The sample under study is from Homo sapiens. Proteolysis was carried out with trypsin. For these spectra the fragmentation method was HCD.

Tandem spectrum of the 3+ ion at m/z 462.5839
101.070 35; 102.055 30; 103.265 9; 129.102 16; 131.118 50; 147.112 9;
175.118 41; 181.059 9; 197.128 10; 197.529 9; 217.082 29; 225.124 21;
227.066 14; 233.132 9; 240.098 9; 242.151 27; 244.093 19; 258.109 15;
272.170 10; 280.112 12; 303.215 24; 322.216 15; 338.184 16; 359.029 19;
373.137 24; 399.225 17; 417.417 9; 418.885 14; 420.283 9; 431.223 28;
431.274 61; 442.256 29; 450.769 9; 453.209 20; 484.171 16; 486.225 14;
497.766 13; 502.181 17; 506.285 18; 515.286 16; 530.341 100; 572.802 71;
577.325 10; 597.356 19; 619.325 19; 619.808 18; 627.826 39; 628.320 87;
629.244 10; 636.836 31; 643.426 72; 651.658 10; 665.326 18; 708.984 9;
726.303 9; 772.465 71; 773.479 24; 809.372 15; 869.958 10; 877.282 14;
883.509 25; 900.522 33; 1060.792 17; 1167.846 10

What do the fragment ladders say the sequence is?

The precursor at m/z 462.5839, charge 3+, has a neutral mass of 1384.730 Da.

For the y series, read from the C-terminus and start from water plus a proton (19.018):
y1 175.118: +156.100 = R
y2 303.215: +128.097 = K
y3 431.274: +128.059 = Q
y4 530.341: +99.067 = V
y5 643.426: +113.085 = L/I
y6 772.465: +129.039 = E
y7 900.522: +128.057 = Q
End of the y ladder to MH+: 485.22 = an unread stretch

b series read N-terminus first; origin at a proton (1.007):
b2 242.151: +241.144 = a gap that may be L/I + Q (this step gives no order)
b4 486.225: +244.074 = a gap that may be D + E, or M(+15.99) + P (this step gives no order)

Result: (241.144 Da)(244.074 Da)QELVQKR, incomplete where a mass is shown. Each L may be isoleucine.

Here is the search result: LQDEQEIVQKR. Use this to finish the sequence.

LQ accounts for the 241.144 gap (calc. 241.143).
DE accounts for the 244.074 gap (calc. 244.070).
Peptide mass: 1384.731 Da (calculated).

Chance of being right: 0.99
Ions assigned:
175.118,y1
303.215,y2
431.274,y3
530.341,y4
643.426,y5
322.216,y5^2+
772.465,y6
900.522,y7
450.769,y7^2+
515.286,y8^2+
572.802,y9^2+
636.836,y10^2+
242.151,b2
486.225,b4
883.509,y7-NH3
442.256,y7-NH3^2+
506.285,y8-H2O^2+
627.826,y10-H2O^2+
628.320,y10-NH3^2+
225.124,b2-NH3
726.303,b6-NH3
240.098,EQ-H2O internal
244.093,QD internal
258.109,EQ internal
373.137,QDE internal
502.181,DEQE internal
101.070,immonium Q
102.055,immonium E